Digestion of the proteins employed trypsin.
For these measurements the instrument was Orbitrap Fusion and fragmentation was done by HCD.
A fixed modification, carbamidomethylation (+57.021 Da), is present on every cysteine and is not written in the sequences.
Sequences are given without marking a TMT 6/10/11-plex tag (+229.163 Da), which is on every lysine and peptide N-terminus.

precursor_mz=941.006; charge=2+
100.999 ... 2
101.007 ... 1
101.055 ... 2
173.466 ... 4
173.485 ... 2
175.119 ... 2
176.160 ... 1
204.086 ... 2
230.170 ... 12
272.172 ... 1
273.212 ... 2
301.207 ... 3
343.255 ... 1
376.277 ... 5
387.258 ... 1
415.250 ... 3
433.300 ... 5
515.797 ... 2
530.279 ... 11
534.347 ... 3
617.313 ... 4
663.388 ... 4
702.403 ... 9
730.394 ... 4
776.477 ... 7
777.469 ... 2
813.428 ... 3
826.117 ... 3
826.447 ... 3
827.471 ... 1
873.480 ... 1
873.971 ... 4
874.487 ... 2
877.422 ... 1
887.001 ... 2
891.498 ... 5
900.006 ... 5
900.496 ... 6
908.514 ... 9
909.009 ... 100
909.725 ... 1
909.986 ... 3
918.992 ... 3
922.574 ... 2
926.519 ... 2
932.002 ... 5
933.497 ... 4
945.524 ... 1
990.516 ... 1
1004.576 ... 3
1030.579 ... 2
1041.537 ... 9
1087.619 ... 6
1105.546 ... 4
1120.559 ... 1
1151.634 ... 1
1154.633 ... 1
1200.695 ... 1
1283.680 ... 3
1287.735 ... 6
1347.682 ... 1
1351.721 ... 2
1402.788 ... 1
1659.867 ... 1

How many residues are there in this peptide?
Residue count: 13.

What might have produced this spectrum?
  ANDSIM(+15.99)LDIETGK, 99%

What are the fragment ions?
230.170 intact tag | 273.212 a1 | 301.207 b1 | 376.277 y1 | 387.258 a2 | 415.250 b2 | 433.300 y2 | 530.279 b3 | 534.347 y3 | 617.313 b4 | 663.388 y4 | 702.403 a5 | 730.394 b5 | 776.477 y5 | 813.428 b6-CH4SO | 873.480 y6-H2O | 874.487 y6-NH3 | 877.422 b6 | 891.498 y6 | 909.009 precursor-CH4SO²⁺ | 926.519 b7-CH4SO | 932.002 precursor-H2O²⁺ | 990.516 b7 | 1004.576 y7 | 1087.619 y8-CH4SO | 1105.546 b8 | 1151.634 y8 | 1154.633 b9-CH4SO | 1283.680 b10-CH4SO | 1287.735 y10-CH4SO | 1347.682 b10 | 1351.721 y10